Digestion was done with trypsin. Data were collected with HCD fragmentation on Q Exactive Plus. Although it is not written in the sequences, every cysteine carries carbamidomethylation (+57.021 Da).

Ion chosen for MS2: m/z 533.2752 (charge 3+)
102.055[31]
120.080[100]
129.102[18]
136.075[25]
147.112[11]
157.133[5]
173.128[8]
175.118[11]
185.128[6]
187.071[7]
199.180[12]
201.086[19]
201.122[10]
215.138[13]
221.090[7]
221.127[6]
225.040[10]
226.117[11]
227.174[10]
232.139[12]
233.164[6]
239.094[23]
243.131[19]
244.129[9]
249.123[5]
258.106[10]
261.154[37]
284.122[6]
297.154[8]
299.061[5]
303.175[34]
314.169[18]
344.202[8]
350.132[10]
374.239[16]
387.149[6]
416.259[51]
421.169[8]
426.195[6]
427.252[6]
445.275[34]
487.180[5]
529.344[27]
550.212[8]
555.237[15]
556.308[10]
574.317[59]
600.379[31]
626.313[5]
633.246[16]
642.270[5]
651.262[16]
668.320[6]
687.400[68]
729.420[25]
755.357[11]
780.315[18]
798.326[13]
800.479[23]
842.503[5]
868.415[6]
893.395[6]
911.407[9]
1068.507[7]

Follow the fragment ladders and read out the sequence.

Precursor record: m/z 533.2752 | charge 3+ | neutral mass 1596.804 Da.

The y series goes from the C-terminus, and its starting value is water plus a proton (19.018):
y1 147.112: +128.094 = K
y2 261.154: +114.042 = N
y3 374.239: +113.085 = L/I
y4 445.275: +71.036 = A
y5 574.317: +129.042 = E
y6 687.400: +113.083 = L/I
y7 800.479: +113.079 = L/I
MH+ exceeds the last y ion by 797.33, corresponding to a stretch that the mass alone does not identify

Reading from the N-terminal end, the b series starts at a proton (1.007):
b2 221.090: +220.083 = a mass that would fit G + Y
b3 350.132: +129.042 = E
b4 421.169: +71.037 = A
b5 550.212: +129.043 = E
b6 651.262: +101.050 = T
b7 798.326: +147.064 = F
b8 911.407: +113.081 = L/I

These singly charged ions give only part of the sequence: [220.083 Da]EAETFLLEALNK. Each L may be isoleucine.

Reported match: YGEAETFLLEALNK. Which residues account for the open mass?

YG weighs 220.085, for the gap of 220.083.
Whole peptide: calculated 1596.804 Da, measured 1596.804.

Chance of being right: 99%
Fragment ions: imm. E 102.055; imm. F 120.080; y1-H2O 129.102; imm. Y 136.075; y1 147.112; AL-CO internal 157.133; AL internal 185.128; GE internal 187.071; LL-CO internal 199.180; EA internal 201.086; LE-CO internal 215.138; b2 221.090; TF-CO internal 221.127; LL internal 227.174; LE internal 243.131; y2-NH3 244.129; TF internal 249.123; GEA internal 258.106; y2 261.154; LEA internal 314.169; y6++ 344.202; b3 350.132; y3 374.239; GEAE internal 387.149; b4 421.169; LLEA internal 427.252; y4 445.275; b5 550.212; y5-H2O 556.308; y5 574.317; b6-H2O 633.246; b6 651.262; y6 687.400; b7-H2O 780.315; b7 798.326; y7 800.479; b8-H2O 893.395; b8 911.407